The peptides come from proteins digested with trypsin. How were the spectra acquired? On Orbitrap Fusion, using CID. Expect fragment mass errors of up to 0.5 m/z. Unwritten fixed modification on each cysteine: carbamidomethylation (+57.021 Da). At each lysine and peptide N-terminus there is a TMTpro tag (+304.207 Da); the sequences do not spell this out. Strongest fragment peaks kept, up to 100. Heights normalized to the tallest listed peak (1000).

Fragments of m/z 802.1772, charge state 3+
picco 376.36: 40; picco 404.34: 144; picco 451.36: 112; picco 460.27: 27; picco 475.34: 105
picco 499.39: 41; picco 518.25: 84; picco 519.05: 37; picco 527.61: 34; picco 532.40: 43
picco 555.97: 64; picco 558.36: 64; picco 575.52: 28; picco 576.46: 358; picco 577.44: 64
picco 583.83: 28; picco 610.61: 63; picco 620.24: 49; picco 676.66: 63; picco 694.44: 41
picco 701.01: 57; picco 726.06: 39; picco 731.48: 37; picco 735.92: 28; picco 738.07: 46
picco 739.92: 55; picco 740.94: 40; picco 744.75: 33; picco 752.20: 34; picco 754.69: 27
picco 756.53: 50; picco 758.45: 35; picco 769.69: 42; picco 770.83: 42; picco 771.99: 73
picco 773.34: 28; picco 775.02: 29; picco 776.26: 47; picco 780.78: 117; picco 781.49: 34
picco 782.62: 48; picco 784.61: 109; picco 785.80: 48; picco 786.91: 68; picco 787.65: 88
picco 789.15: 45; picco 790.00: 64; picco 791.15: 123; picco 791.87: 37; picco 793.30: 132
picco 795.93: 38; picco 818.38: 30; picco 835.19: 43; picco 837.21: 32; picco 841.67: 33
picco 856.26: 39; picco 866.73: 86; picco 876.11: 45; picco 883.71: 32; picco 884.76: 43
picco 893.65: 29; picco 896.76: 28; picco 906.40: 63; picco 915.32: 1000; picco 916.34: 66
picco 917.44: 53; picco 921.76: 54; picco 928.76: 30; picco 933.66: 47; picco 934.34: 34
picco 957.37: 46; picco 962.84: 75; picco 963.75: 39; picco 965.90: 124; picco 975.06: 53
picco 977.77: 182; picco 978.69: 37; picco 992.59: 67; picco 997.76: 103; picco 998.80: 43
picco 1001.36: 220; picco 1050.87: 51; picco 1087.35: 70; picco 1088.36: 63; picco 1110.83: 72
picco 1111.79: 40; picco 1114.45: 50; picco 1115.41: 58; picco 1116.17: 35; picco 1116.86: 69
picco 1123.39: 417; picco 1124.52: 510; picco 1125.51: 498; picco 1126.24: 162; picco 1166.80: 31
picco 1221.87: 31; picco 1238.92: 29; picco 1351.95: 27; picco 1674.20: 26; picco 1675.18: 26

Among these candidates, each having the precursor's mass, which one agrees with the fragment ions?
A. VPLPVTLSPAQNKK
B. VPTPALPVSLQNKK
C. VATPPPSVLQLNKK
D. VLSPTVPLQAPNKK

Answer C: VATPPPSVLQLNKK.

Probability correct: 0.99
Annotation:
- 376.36: a1
- 404.34: b1
- 451.36: y1
- 475.34: b2
- 518.25: b8-H2O++
- 576.46: b3
- 577.44: b3 13C
- 726.06: y7++
- 769.69: y8++
- 866.73: y10++
- 883.71: y2
- 915.32: y11++
- 965.90: y12++
- 977.77: b13++
- 997.76: y3
- 998.80: y3 13C
- 1001.36: y13++
- 1110.83: y4
- 1111.79: y4 13C
- 1166.80: b9
- 1221.87: y5-NH3
- 1238.92: y5
- 1351.95: y6